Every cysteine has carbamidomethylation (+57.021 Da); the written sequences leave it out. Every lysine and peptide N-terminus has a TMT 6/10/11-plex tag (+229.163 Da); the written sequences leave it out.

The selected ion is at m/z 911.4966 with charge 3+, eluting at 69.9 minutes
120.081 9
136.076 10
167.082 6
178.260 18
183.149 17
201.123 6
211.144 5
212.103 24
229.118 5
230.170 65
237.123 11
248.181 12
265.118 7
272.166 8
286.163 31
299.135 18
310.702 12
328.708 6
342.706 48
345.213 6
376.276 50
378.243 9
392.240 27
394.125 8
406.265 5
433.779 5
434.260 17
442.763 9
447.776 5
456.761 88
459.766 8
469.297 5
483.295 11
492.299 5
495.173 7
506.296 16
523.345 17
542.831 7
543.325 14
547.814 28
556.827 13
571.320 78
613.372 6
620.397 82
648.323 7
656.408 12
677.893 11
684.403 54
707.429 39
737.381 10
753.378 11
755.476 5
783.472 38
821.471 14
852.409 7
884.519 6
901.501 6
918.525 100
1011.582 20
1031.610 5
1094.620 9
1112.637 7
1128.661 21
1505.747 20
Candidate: GFHLVEVTYDDVPIPNSPFK, high
Modifications: only the fixed ones
Theoretical neutral mass: 2731.4627 Da
Precursor error: +1.9 ppm
Intensity explained: 87%
Cleavages seen: 16 of 19
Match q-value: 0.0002
Observed mass: 2731.468 Da
Order taken from the database: G1-F2, Y9-D11
Ion assignments:
* 918.53 = y6
* 456.76 = b6^2
* 620.40 = y3
* 571.32 = b3
* 230.17 = cleaved tag
* 684.40 = b4
* 376.28 = y1
* 342.71 = b4^2
* 707.43 = y4
* 783.47 = b5
* 286.16 = b3^2
* 547.81 = b8-18^2
* 392.24 = b5^2
* 212.10 = PN internal
* 1128.66 = y8
* 1505.75 = b11
* 1011.58 = b7
* 299.14 = PNS internal
* 523.35 = y2
* 183.15 = PI-28 internal
* 434.26 = b2
* 506.30 = b7^2
* 821.47 = y5
* 543.33 = a3
* 656.41 = a4
* 310.70 = y3^2
* 753.38 = b11^2
* 237.12 = TY-28 internal
* 136.08 = Y immonium
* 1094.62 = b8-18
* 120.08 = F immonium
* 394.13 = YDD internal
* 459.77 = y6^2
* 495.17 = TYDD internal
* 1112.64 = b8
* 265.12 = TY internal
* 901.50 = y6-17
* 201.12 = VT internal
* 345.21 = y4-18^2
* 229.12 = VE internal
* 1031.61 = y7
* 406.27 = a2
* 211.14 = PI internal
* 755.48 = a5

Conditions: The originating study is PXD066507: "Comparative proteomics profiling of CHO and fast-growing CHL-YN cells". Sample: Cricetulus griseus. Recorded for this sample: tmt channels: CHO-K1-IgG cells, CHL-YN-IgG cells, lung tissue (triplicates); fraction: 12. The digest was prepared with trypsin. Peptides were fragmented with HCD and the spectra were recorded on Orbitrap Fusion Lumos.